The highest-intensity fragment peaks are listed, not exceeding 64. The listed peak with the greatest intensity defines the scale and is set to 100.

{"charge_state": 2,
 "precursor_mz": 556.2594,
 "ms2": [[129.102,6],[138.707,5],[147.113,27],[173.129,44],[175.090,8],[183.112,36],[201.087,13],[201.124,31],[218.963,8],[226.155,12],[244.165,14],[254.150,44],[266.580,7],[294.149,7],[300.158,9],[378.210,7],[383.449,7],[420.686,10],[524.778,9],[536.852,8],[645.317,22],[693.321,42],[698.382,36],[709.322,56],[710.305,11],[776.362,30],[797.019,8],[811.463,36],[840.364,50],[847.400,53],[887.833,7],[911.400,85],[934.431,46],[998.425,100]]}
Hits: {"LSAMSEQAM[+15.9949]K": "95%"}
PTMs: oxidation on M9
Molecular formula: C44H78N12O17S2
Theoretical neutral mass: 1110.5049 Da
Error: -0.6 ppm
Intensity explained: 72%
Backbone bonds with an ion: 6 of 9
Order not shown by the fragments: S5-A8
Matched peaks:
y1	147.11
y2	294.15
y6	709.32
y7	840.36
y7^2+	420.69
y8	911.40
y9	998.43
b2	201.12
y1-H2O	129.10
y7-CH4SO	776.36
y8-CH4SO	847.40
y9-CH4SO	934.43
b2-H2O	183.11
b3-H2O	254.15
a2	173.13
a3	244.17

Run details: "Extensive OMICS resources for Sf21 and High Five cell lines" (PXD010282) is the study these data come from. Organisms in this study: Spodoptera frugiperda and Trichoplusia ni. Digestion was done with trypsin. Multiply charged fragments may be listed at their singly charged m/z, since the data were charge-deconvoluted.